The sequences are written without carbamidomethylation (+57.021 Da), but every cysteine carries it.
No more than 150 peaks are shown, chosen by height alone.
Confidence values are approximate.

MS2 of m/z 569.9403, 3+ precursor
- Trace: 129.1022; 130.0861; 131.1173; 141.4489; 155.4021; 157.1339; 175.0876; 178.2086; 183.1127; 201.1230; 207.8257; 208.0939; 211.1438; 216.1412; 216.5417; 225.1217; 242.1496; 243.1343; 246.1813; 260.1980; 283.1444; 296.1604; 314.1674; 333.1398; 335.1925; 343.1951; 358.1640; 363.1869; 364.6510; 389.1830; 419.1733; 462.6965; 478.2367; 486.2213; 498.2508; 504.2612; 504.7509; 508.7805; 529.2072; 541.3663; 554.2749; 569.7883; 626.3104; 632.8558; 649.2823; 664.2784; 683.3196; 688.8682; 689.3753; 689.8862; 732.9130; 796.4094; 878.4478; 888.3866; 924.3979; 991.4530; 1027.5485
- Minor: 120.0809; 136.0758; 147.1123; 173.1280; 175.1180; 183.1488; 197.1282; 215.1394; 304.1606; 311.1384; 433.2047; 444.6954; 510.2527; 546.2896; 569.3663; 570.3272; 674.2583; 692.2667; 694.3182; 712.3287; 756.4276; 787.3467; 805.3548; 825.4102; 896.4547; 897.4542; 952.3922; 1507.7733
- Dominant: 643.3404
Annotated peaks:
175.1180 y1
304.1606 y2
433.2047 y3
546.2896 y4
643.3404 y5
756.4276 y6
508.7805 y8(2+)
529.2072 b4
692.2667 b5
805.3548 b6
952.3922 b7
626.3104 y5-NH3
674.2583 b5-H2O
787.3467 b6-H2O
888.3866 b7-CH4SO
664.2784 a5
924.3979 a7
183.1488 int(LP-CO)
211.1438 int(LP)
215.1394 int(IE-CO)
225.1217 int(IE-H2O)
243.1343 int(IE)
120.0809 immonium F
136.0758 immonium Y
216.1412 int(IE-CO) iso1
First choice: EFHDYLM(+15.99)LPIEER - 0.99
PTMs: oxidation on M7; Species: Trichoplusia ni; Neutral mass: 1706.799 Da; Stretches of unproven order: E1-D4

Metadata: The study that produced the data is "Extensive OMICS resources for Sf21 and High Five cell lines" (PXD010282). The study covers Spodoptera frugiperda and Trichoplusia ni. Conditions of this sample: strain: High Five; material: cells; extract: tryptic peptides, high pH reversed-phase prefractionated; method: MaxQuant Andromeda peak list, HCD FTMS. The digesting enzyme was trypsin. Fragments with a clear isotope pattern were recalculated as singly charged ions.